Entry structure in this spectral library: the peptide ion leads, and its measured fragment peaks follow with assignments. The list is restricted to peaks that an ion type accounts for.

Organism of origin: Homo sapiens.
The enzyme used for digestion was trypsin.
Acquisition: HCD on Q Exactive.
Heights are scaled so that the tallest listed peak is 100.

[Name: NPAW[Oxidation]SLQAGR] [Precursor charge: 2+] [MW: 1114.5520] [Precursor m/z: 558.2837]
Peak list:
86.098(100) [imm. L/I],
175.120(47) [y1],
631.355(35) [y6],
212.104(32) [b2],
195.077(30) [b2-NH3],
266.114(27) [b3-NH3],
833.435(26) [y7],
84.046(23) [imm. Q-NH3],
101.072(21) [imm. Q],
544.322(16) [y5],
815.415(15) [y7-H2O],
303.178(14) [y3],
87.056(10) [a1],
431.238(10) [y4],
904.461(10) [y8],
184.108(9) [a2],
158.093(8) [y1-NH3],
283.142(7) [b3],
232.141(4) [y2],
414.212(4) [y4-NH3],
501.260(4) [y9(2+)]
$$$$
P(correct): 90%

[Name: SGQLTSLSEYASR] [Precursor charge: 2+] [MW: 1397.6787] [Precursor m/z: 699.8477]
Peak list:
273.120(100) [b3],
1013.495(99) [y9],
912.442(79) [y8],
145.061(63) [b2],
712.326(44) [y6],
136.076(44) [imm. Y],
1126.565(30) [y10],
201.124(16) [int. SL],
825.408(15) [y7],
245.124(13) [a3],
496.255(13) [y4],
625.298(11) [y5],
186.089(9) [int. GQ]
$$$$
P(correct): 99%